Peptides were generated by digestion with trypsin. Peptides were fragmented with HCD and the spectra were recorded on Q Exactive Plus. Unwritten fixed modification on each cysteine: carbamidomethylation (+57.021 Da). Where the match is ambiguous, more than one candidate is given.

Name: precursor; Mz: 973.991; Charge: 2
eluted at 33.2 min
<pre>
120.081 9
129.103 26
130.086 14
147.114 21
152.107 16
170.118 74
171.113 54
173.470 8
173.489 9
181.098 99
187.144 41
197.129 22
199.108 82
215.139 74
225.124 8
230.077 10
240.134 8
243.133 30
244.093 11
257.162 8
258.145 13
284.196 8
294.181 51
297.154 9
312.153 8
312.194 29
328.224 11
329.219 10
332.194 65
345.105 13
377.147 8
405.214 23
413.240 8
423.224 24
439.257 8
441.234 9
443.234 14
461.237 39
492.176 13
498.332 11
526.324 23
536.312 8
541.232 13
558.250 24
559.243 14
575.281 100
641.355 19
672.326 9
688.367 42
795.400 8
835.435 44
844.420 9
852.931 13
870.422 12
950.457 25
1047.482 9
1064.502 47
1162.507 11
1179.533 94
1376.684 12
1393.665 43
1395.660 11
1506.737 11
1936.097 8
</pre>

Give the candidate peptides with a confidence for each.
#1 ELPTLK[hydroxyisobutyryl]DNDFINEGQK	fairly high

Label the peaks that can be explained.
120.081 is imm. F | 129.103 is y1-H2O+ | 130.086 is y1-NH3+ | 147.114 is y1+ | 171.113 is internal PT-CO | 181.098 is internal PT-H2O | 199.108 is internal PT | 215.139 is a2+ | 225.124 is b2-H2O+ | 230.077 is internal DN | 243.133 is b2+ | 244.093 is internal NE | 257.162 is y2-H2O+ | 258.145 is y2-NH3+ | 312.194 is a3+ | 328.224 is internal LK[hydroxyisobutyryl] | 332.194 is y3+ | 345.105 is internal DND | 377.147 is internal NDF | 413.240 is a4+ | 423.224 is b4-H2O+ | 441.234 is b4+ | 461.237 is y4+ | 492.176 is internal DNDF | 526.324 is internal PTLK[hydroxyisobutyryl] | 536.312 is b5-H2O+ | 558.250 is y5-NH3+ | 575.281 is y5+ | 641.355 is internal PTLK[hydroxyisobutyryl]D | 688.367 is y6+ | 795.400 is y13-H2O++ | 835.435 is y7+ | 844.420 is y14-NH3++ | 852.931 is y14++ | 950.457 is y8+ | 1047.482 is y9-NH3+ | 1064.502 is y9+ | 1162.507 is y10-NH3+ | 1179.533 is y10+ | 1393.665 is y11+ | 1506.737 is y12+

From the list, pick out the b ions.
b2 and b4.

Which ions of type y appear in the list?
y1, y3, y4, y5, y6, y7, y8, y9, y10, y11, y12 and y14.

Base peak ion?
The ion at m/z 575.281 is y5+, corresponding to the last 5 residues (NEGQK), charge 1+.

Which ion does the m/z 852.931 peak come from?
The signal at m/z 852.931 is annotated y14++: the last 14 residues (PTLKDNDFINEGQK), charge 2+.